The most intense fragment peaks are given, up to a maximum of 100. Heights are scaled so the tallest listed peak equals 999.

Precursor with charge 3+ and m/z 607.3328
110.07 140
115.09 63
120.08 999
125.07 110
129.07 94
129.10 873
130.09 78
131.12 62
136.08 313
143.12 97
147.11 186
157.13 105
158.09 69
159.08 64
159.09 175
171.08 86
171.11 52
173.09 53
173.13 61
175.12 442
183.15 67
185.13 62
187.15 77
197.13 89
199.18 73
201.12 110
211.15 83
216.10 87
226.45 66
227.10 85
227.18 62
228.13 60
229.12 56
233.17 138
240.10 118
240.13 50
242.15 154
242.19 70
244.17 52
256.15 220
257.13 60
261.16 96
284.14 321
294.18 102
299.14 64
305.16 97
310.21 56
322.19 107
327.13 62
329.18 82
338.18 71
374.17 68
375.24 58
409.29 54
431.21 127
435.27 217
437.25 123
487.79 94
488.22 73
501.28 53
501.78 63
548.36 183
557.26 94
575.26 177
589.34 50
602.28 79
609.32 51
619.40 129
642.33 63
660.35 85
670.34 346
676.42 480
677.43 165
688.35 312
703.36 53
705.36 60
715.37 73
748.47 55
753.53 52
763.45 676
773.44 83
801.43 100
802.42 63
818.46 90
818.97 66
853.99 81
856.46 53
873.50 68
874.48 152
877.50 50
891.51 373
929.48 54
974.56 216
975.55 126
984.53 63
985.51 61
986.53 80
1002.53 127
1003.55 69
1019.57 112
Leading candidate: PWFGSLLQQSGAILFR (confidence 0.99)
PTMs: none
Calculated mass: 1818.9781 Da
Mass error: -0.8 ppm
Intensity explained: 59%
Backbone bonds with an ion: 13 of 15
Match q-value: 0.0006
Measured neutral mass: 1818.977 Da
Order not shown by the fragments: P1-W2, G4-S5
Annotation:
  120.08 F immonium
  129.07 int GA
  157.13 int AI-CO
  158.09 y1-NH3
  159.09 W immonium
  173.13 int SL-CO
  175.12 y1
  185.13 int AI
  199.18 int LL-CO
  201.12 int SL
  216.10 int QS
  227.18 int LL
  233.17 int LF-CO
  242.15 int LQ
  256.15 a2
  257.13 int QQ
  261.16 int LF
  284.14 b2
  305.16 y2-NH3
  322.19 y2
  329.18 int SGAI
  431.21 b3
  435.27 y3
  437.25 y8-H2O++
  501.28 y9-H2O++
  501.78 y9-H2O++ 13C
  548.36 y4
  557.26 b5-H2O
  575.26 b5
  619.40 y5
  660.35 a6
  670.34 b6-H2O
  676.42 y6
  688.35 b6
  763.45 y7
  773.44 a7
  801.43 b7
  873.50 y8-H2O
  874.48 y8-NH3
  891.51 y8
  929.48 b8
  1002.53 y9-NH3
  1019.57 y9

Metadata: The proteins were cleaved with trypsin. Fragmented using HCD.